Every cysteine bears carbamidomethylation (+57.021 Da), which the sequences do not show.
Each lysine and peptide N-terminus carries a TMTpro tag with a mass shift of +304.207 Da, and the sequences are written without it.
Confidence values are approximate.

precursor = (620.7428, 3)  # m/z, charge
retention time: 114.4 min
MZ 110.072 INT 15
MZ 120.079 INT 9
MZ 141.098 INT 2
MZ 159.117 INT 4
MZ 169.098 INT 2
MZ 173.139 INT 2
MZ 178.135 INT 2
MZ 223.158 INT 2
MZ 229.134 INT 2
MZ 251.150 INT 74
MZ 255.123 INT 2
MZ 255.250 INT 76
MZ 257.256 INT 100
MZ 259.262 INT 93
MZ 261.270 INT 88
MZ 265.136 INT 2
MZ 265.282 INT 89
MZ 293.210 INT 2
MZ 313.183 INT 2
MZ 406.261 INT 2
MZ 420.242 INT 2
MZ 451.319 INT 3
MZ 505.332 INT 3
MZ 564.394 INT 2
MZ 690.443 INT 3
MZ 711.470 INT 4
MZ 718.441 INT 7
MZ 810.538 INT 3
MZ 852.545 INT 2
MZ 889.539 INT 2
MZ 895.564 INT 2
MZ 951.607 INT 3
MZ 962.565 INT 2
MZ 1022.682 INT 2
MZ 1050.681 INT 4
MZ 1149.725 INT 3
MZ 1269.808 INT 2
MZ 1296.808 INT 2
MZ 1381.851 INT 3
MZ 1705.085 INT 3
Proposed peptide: DKVVVFLK
P(correct): 90%
Alternatives: none
Error: -0.0 ppm
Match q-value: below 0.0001
Neutral mass: 1859.207 Da
Fragment annotation:
MZ 110.072 INT 15 "unknown"
MZ 120.079 INT 9 "imm F"
MZ 141.098 INT 2 "unknown"
MZ 159.117 INT 4 "unknown"
MZ 169.098 INT 2 "unknown"
MZ 173.139 INT 2 "unknown"
MZ 178.135 INT 2 "unknown"
MZ 223.158 INT 2 "unknown"
MZ 229.134 INT 2 "unknown"
MZ 251.150 INT 74 "unknown"
MZ 255.123 INT 2 "unknown"
MZ 255.250 INT 76 "unknown"
MZ 257.256 INT 100 "unknown"
MZ 259.262 INT 93 "unknown"
MZ 261.270 INT 88 "unknown"
MZ 265.136 INT 2 "unknown"
MZ 265.282 INT 89 "unknown"
MZ 293.210 INT 2 "unknown"
MZ 313.183 INT 2 "unknown"
MZ 406.261 INT 2 "unknown"
MZ 420.242 INT 2 "b1"
MZ 451.319 INT 3 "y1"
MZ 505.332 INT 3 "unknown"
MZ 564.394 INT 2 "y2"
MZ 690.443 INT 3 "unknown"
MZ 711.470 INT 4 "y3"
MZ 718.441 INT 7 "unknown"
MZ 810.538 INT 3 "y4"
MZ 852.545 INT 2 "b2"
MZ 889.539 INT 2 "unknown"
MZ 895.564 INT 2 "unknown"
MZ 951.607 INT 3 "b3"
MZ 962.565 INT 2 "unknown"
MZ 1022.682 INT 2 "a4"
MZ 1050.681 INT 4 "b4"
MZ 1149.725 INT 3 "unknown"
MZ 1269.808 INT 2 "unknown"
MZ 1296.808 INT 2 "b6"
MZ 1381.851 INT 3 "unknown"
MZ 1705.085 INT 3 "unknown"

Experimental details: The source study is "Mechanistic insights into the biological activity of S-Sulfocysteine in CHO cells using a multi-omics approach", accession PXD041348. The biological material was derived from Cricetulus griseus. Recorded for this sample: run type: fraction series; strain: CHO-K1 GS; material: cells; extract: tryptic peptides, high pH reversed-phase fraction; fraction: fraction 4. The protease used was trypsin. Tandem mass spectra were obtained on timsTOF Pro.